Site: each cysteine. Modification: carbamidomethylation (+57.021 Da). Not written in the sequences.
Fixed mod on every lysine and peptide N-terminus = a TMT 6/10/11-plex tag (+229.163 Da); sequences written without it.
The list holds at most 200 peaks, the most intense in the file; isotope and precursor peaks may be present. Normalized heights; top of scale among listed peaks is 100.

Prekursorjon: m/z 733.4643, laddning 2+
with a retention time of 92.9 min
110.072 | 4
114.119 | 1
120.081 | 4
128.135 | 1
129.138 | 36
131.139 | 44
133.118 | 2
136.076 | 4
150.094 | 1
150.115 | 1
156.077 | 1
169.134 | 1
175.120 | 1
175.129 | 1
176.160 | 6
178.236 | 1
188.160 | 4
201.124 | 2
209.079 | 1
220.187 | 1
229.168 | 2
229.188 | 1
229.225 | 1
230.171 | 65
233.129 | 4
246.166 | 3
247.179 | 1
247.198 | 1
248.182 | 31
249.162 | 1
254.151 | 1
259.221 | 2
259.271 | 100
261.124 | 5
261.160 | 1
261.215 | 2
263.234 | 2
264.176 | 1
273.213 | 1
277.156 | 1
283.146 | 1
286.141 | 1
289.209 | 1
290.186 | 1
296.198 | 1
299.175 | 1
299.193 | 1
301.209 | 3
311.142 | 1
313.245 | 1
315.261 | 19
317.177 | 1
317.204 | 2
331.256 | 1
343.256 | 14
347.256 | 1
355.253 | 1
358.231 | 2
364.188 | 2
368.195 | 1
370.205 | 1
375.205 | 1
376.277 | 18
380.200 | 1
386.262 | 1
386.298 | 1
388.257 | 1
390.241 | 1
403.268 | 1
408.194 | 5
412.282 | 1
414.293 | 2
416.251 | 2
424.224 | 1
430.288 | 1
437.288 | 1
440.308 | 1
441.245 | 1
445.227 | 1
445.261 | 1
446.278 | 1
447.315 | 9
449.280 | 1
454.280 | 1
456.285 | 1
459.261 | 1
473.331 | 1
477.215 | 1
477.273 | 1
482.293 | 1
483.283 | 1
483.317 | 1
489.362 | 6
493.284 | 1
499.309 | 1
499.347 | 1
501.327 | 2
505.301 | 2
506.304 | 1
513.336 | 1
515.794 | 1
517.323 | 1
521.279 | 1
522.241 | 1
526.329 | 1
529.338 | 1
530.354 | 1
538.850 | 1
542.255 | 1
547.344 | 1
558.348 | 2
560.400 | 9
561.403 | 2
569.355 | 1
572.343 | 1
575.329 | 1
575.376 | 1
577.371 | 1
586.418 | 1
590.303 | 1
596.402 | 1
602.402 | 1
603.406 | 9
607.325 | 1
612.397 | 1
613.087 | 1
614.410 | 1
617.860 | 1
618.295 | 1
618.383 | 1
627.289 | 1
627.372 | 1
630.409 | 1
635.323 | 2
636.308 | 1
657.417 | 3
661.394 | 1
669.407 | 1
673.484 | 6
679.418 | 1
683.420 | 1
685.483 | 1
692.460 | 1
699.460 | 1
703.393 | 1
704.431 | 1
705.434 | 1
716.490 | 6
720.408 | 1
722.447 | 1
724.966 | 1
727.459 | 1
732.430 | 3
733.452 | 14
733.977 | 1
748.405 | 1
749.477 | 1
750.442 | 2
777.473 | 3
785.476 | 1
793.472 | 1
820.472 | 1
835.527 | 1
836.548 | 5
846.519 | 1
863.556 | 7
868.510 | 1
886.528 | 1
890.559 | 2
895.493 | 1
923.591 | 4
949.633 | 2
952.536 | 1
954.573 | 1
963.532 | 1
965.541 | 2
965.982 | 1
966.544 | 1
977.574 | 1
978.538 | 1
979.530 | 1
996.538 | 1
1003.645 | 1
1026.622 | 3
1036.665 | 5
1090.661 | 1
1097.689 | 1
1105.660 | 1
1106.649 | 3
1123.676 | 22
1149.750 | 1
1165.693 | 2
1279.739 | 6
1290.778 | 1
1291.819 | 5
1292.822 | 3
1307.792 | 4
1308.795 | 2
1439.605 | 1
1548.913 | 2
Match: IPYFLNLK, probability 99%
Mods: only the fixed ones; Elemental formula: C67[13C]8H118N12[15N]2O15; Matched intensity: 44%; From protein: Polyketide synthase PksL (pksL, Q05470); Organism: Bacillus subtilis; Precursor neutral mass: 1464.914 Da; Residues whose order the peaks leave open: none
Peak assignments: immonium F at 120.081; reporter at 128.135; reporter at 129.138; reporter at 131.139; immonium Y at 136.076; tag ion at 230.171; a1 at 315.261; b1 at 343.256; int(FLN) at 375.205; y1 at 376.277; int(PYF) at 408.194; int(YFL) at 424.224; b2 at 440.308; y2 at 489.362; y6-NH3 2+ at 505.301; int(PYFL) at 521.279; a3 at 575.376; y3 at 603.406; int(PYFLN) at 635.323; y4-NH3 at 699.460; y4 at 716.490; a4 at 722.447; int(PYFLNL) at 748.405; b4 at 750.442; y5 at 863.556; b6 at 977.574; y6 at 1026.622; b7 at 1090.661; y7-NH3 at 1106.649; y7 at 1123.676

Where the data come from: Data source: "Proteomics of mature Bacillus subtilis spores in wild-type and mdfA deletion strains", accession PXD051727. organism=Bacillus subtilis PY79. Sample details: strain: PY79; material: mature spores; extract: high pH reversed-phase peptide fraction; fraction: 8. Digestion was done with trypsin. Tandem mass spectra were obtained on Orbitrap Fusion.